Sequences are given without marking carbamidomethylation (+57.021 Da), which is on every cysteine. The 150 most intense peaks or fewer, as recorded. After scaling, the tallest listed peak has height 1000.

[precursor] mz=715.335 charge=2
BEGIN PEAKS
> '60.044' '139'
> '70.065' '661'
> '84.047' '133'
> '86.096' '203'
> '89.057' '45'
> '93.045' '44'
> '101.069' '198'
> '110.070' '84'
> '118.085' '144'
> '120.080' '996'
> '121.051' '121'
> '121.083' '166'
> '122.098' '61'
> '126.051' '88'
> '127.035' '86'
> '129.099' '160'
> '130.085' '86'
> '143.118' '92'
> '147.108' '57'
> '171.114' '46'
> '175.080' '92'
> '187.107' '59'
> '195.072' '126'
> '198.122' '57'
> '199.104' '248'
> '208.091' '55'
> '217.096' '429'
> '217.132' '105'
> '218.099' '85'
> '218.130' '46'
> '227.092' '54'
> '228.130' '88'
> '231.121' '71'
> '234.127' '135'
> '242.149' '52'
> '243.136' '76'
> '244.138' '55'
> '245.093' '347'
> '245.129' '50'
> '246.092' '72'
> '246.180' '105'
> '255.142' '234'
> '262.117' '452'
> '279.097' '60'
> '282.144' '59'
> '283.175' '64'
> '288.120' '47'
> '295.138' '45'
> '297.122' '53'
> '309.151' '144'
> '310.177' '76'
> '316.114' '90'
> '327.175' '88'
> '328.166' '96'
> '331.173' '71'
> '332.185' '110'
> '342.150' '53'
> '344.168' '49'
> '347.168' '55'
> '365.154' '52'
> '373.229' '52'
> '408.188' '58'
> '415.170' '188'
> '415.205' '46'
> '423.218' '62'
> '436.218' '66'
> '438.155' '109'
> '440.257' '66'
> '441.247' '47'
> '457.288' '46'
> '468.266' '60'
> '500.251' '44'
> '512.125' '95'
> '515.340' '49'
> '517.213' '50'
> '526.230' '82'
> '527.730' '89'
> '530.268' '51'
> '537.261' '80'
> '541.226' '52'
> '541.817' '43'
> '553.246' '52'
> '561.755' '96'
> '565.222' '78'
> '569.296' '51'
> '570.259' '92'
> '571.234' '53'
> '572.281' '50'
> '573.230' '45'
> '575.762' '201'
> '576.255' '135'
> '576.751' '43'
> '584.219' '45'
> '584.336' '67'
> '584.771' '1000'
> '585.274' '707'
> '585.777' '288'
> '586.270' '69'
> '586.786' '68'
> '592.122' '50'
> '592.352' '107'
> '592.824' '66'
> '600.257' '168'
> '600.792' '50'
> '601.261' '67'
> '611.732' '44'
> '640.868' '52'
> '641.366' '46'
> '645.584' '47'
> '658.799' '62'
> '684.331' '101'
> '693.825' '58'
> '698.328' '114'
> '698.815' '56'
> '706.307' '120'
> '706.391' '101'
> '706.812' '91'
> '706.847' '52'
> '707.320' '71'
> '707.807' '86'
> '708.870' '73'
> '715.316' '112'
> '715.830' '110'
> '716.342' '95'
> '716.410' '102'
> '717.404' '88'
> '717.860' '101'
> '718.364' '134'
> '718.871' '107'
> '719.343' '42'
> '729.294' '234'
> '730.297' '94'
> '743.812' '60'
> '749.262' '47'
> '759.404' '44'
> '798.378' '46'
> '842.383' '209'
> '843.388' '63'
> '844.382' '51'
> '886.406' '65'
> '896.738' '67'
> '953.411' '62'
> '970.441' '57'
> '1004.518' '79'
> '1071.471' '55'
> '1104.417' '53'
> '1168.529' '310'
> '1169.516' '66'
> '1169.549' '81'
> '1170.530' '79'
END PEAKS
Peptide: FNPTQLEGQCHV
Confidence in the match: 0.99
Modifications: only the fixed ones
Chemical formula: C61H92N18O20S
Bonds covered: 9 of 11
From protein: Beta-lactoglobulin (LGB, P02756)
Organism: Capra hircus
Measured neutral mass: 1428.655 Da
Annotated peaks:
mz,ion
584.77,y10++
120.08,imm F
585.27,y10++ iso1
70.07,imm P
262.12,b2
245.09,b2-NH3
1168.53,y10
585.78,y10++ iso2
729.29,y6
255.14,y2
842.38,y7
86.10,imm L/I
575.76,y10-H2O++
101.07,imm Q
415.17,y3
600.26,y5
121.08,imm F iso1
118.09,y1
234.13,a2
576.26,y10-NH3++
706.31,precursor-H2O++
684.33,b6-NH3
730.30,y6 iso1
570.26,b5-H2O
706.81,precursor-H2O++ iso1
527.73,y9-NH3++
110.07,imm H
331.17,a3
707.32,precursor-H2O++ iso2
601.26,y5 iso1
843.39,y7 iso1
953.41,y8-NH3
970.44,y8
1071.47,y9
342.15,b3-NH3
365.15,y6++
242.15,internal QL
576.75,y10-NH3++ iso1

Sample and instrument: Organism(s): Capra hircus. Experimental condition: strain: Murciano-Granadina; material: mature milk whey; time: full lactation; method: reversed-phase LC-MS/MS, positive mode, Q-TOF. Proteins were proteolysed with trypsin.